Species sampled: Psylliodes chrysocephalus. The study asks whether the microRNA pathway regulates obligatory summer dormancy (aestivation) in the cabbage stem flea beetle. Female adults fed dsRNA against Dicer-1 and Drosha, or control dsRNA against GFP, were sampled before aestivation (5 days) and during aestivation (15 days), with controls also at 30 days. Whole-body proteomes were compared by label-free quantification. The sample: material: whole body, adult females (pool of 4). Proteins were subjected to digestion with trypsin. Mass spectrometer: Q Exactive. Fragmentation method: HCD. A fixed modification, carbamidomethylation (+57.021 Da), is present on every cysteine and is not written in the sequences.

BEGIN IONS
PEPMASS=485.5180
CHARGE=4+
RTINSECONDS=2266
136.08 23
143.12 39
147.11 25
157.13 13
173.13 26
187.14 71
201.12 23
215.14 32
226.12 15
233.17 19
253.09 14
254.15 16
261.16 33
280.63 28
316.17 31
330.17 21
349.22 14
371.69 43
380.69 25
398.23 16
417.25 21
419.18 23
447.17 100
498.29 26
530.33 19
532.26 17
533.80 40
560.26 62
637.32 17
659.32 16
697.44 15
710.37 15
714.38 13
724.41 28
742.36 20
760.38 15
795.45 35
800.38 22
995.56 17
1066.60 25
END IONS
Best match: DHGHIVTIASLAGHLGVNK [0.99]
Modified residues: none
Chemical formula: C85H139N27O25
Precursor mass error: -0.3 ppm
Intensity explained: 77%
Cleavages seen: 13 of 18
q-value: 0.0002
Organism: Psylliodes chrysocephalus
Order not shown by the fragments: D1-H2, G3-H4, S10-L11, G13-H14, G16-V17
Peak annotations: 447.17 is b4+, 187.14 is int. TI-CO, 560.26 is b5+, 371.69 is b7-H2O++, 533.80 is y11++, 795.45 is y8+, 261.16 is y2+, 215.14 is int. TI, 724.41 is y7+, 280.63 is b5++, 498.29 is y10++, 173.13 is int. VT-CO, 1066.60 is y11+, 380.69 is b7++, 147.11 is y1+, 419.18 is a4+, 201.12 is int. VT, 417.25 is y4+, 330.17 is b6++, 742.36 is b7-H2O+, 530.33 is y5+, 995.56 is y10+, 532.26 is a5+, 659.32 is b6+, 398.23 is y8++, 760.38 is b7+, 253.09 is b2+